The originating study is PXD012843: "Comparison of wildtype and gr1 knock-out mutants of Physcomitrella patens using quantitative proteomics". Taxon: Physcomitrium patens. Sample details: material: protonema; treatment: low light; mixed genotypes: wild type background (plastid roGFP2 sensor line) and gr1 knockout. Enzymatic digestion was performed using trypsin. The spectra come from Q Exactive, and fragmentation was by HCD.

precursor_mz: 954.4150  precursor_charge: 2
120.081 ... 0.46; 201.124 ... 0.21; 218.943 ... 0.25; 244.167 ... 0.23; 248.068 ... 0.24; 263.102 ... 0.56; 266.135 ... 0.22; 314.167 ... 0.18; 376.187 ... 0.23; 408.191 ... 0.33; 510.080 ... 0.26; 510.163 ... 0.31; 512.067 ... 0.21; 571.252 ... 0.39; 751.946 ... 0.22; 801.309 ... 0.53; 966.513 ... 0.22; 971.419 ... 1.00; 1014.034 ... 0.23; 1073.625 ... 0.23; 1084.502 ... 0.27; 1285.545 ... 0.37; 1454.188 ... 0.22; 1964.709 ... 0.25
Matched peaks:
| m/z | ion |
|---|---|
| 971.419 | y8 |
| 263.102 | b2 |
| 801.309 | y6 |
| 120.081 | imm F |
| 571.252 | y4 |
| 408.191 | y3 |
| 1084.502 | y9 |
| 248.068 | internal SC[Carbamidomethyl] |
| 376.187 | b3 |
| 201.124 | internal IS |
Matches:
#1 FDISC[Carbamidomethyl]SNLGIDDYC[Carbamidomethyl]TK (confidence 0.90)
PTMs: carbamidomethylation on C5 and carbamidomethylation on C14; Elemental formula: C80H122N20O30S2; Calculated monoisotopic mass: 1906.8077 Da; Precursor error: +4.1 ppm; Intensity explained: 55%; Backbone bonds with an ion: 7 of 15; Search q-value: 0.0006; Organism: Physcomitrium patens; Precursor neutral mass: 1906.815 Da; Residues the ladder does not order: F1-D2, S4-N7, G9-I10, C14-K16